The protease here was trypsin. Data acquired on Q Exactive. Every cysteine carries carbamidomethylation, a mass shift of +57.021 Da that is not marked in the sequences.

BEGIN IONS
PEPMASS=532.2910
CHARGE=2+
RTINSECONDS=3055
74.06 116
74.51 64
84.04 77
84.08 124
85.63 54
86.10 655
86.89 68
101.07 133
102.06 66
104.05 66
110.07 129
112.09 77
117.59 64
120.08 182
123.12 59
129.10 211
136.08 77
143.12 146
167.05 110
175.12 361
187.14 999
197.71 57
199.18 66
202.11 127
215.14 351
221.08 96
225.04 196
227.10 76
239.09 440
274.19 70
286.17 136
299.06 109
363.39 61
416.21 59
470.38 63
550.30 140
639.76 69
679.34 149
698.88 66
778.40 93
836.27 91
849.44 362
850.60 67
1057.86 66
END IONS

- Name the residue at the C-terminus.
  Arginine, written R.

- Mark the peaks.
  175.12 -> y1, 550.30 -> y4, 679.34 -> y5, 778.40 -> y6, 849.44 -> y7, 215.14 -> b2, 286.17 -> b3, 74.06 -> a1, 187.14 -> a2, 84.04 -> E-H2O immonium, 86.10 -> L/I immonium, 102.06 -> E immonium, 112.09 -> R-NH3 immonium, 120.08 -> F immonium

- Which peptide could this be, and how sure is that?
  TLAVEFVER
Confidence in the match: high

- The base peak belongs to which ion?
  The annotation at m/z 187.14 is a2, which stands for the first 2 residues (TL), charge 1+, minus CO.

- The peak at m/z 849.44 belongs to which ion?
  The ion observed at m/z 849.44 is y7. It represents the last 7 residues (AVEFVER), charge 1+.